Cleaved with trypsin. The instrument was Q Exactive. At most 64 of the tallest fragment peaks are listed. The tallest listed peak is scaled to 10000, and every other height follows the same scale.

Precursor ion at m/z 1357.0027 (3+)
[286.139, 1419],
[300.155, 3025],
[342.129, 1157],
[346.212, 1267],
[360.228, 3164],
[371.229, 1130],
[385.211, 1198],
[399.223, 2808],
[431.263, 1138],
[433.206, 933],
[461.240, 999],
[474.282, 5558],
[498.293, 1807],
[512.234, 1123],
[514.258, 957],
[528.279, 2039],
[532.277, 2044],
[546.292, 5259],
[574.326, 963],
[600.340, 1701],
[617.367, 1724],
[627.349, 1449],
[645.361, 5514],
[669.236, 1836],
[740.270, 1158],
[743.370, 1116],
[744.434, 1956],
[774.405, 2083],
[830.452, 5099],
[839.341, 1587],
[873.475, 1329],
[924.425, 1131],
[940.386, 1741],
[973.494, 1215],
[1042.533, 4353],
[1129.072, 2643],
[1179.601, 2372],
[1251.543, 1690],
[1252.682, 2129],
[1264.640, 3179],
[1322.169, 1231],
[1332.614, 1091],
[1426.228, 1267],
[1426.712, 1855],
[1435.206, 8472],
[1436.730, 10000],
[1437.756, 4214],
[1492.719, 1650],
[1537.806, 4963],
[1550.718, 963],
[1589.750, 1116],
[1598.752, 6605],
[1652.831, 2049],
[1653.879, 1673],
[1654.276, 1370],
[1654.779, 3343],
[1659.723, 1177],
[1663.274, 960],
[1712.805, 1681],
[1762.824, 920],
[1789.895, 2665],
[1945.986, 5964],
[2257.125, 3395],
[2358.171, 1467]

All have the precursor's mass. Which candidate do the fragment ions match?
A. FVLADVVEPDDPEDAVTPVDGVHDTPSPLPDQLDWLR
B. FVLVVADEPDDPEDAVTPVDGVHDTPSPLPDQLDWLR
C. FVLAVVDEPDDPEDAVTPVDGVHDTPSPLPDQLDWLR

The answer is A.

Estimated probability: 90%
Labelled peaks: 1436.73 [y12]; 1435.21 [y26++]; 1598.75 [y29++]; 1945.99 [y17]; 474.28 [y3]; 645.36 [b6]; 546.29 [b5]; 830.45 [y6]; 1537.81 [y13]; 1042.53 [y8]; 2257.13 [y20]; 1654.78 [y30-NH3++]; 1264.64 [y23++]; 360.23 [b3]; 300.16 [LAD internal]; 399.22 [VLAD internal]; 1789.90 [y15]; 1129.07 [y20++]; 1179.60 [y21++]; 1252.68 [y10]; 1652.83 [y14]; 528.28 [b5-H2O]; 744.43 [b7]; 1426.71 [y26-NH3++]; 669.24 [PDDPED internal]; 617.37 [a6]; 1712.81 [y31++]; 1492.72 [y27++]; 2358.17 [y21]; 627.35 [b6-H2O]; 286.14 [ADV internal]; 1654.28 [y30-H2O++]; 873.48 [b8]; 1322.17 [y24++]; 973.49 [y17++]; 385.21 [ADVV internal]; 342.13 [EPD internal]; 431.26 [b4]; 512.23 [PEDAV internal]; 1589.75 [y29-H2O++]; 1663.27 [y30++]